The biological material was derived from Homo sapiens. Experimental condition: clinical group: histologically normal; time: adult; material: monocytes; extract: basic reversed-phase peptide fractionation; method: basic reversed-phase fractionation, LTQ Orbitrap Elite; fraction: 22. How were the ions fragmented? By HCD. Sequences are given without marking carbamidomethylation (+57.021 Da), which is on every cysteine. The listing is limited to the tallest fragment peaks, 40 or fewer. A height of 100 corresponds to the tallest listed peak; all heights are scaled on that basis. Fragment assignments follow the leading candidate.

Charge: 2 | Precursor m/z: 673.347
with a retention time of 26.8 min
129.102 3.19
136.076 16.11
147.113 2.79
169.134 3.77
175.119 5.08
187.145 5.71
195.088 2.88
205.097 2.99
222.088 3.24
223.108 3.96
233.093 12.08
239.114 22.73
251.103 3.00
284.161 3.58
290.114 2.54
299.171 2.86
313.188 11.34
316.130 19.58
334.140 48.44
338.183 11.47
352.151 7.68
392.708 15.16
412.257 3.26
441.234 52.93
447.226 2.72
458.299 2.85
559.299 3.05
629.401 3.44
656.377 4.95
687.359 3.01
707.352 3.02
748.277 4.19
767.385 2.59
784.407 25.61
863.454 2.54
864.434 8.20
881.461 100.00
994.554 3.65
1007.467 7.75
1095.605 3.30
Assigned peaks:
m/z 175.12: y1 +R
m/z 559.30: y4 +QQQ
m/z 687.36: y5 +Q
m/z 784.41: y6 +P
m/z 392.71: y6^2
m/z 881.46: y7 +P
m/z 441.23: y7^2
m/z 994.55: y8 +L
m/z 251.10: b2 +YS
m/z 352.15: b3 +T
m/z 767.39: y6-NH3
m/z 864.43: y7-NH3
m/z 233.09: b2-H2O
m/z 334.14: b3-H2O
m/z 447.23: b4-H2O
m/z 223.11: a2
m/z 707.35: internal PPQQQQ
m/z 136.08: imm(Y)
Peptide candidates:
  YSTLPPQQQQR | 99%
Elemental formula: C58H92N18O19
Matched intensity: 71%
Species: Homo sapiens
Order taken from the database: Y1-S2